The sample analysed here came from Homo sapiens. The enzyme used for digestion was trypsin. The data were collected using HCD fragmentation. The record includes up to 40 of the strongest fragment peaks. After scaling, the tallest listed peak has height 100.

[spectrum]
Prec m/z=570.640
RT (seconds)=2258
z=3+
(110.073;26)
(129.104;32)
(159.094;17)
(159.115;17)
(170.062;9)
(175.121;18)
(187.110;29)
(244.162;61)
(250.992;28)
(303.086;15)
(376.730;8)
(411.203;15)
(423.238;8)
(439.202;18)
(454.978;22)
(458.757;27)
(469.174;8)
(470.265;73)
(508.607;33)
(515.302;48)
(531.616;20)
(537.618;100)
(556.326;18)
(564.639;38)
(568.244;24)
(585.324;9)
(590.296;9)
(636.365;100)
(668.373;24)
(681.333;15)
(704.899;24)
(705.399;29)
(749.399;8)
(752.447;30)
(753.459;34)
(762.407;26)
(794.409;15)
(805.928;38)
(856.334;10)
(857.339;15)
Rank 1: VSDHEILAGSVDGRVR, confident, 99%
Modifications: none
Chemical formula: C71H120N24O25
Bond coverage: 10 of 15
Source protein: WD repeat domain-containing protein 83 (WDR83, Q9BRX9)
Residues: 161-176
Measured neutral mass: 1708.898 Da
Order not shown by the fragments: G9-D12, G13-V15
Peak labels: y1 at 175.121 | y4 2+ at 244.162 | y8 2+ at 423.238 | y9 2+ at 458.757 | y10 2+ at 515.302 | y12 2+ at 636.365 | y13 2+ at 704.899 | y13 3+ at 470.265 | y14 2+ at 762.407 | y14 3+ at 508.607 | y15 2+ at 805.928 | y15 3+ at 537.618 | b2 at 187.110 | b4 at 439.202 | b5 at 568.244 | b6 at 681.333 | b7 at 794.409 | y5-NH3 at 585.324 | a2 at 159.115 | a4 at 411.203 | prec-H2O 3+ at 564.639 | SDHE internal at 469.174 | immonium H at 110.073 | y13 2+ isotope at 705.399